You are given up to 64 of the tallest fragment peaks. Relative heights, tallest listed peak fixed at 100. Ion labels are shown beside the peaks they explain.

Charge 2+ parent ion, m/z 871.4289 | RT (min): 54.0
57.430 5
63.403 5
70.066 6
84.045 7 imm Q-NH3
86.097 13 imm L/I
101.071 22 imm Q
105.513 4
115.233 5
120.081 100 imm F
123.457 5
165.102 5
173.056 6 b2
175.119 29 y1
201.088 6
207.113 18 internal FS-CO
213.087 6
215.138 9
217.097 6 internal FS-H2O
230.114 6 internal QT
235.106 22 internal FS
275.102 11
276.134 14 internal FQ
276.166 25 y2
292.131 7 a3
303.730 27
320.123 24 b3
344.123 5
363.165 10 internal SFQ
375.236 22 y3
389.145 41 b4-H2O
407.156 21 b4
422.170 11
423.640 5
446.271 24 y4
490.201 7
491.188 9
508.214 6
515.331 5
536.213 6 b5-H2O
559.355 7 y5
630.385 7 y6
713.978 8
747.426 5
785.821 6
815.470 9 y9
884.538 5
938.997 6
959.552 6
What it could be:
#1 DGFSFQTGSGGAALAVTR (99%)
Formula: C75H116N22O26 | Monoisotopic mass: 1740.8431 Da | Mass error: +0.1 ppm | Explained intensity: 71% | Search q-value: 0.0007 | Measured neutral mass: 1740.843 Da | Specificity: one end was not made by the enzyme

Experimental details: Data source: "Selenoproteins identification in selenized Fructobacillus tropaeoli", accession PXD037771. The sample derives from Fructobacillus tropaeoli. The sample: strain: CRL 2034; material: cell-free extract; medium: MRSf; time: 24 h growth; extract: size-exclusion chromatography selenium peak fraction, trypsin digest. Digestion was done with trypsin. Recorded with HCD fragmentation (instrument: Q Exactive HF).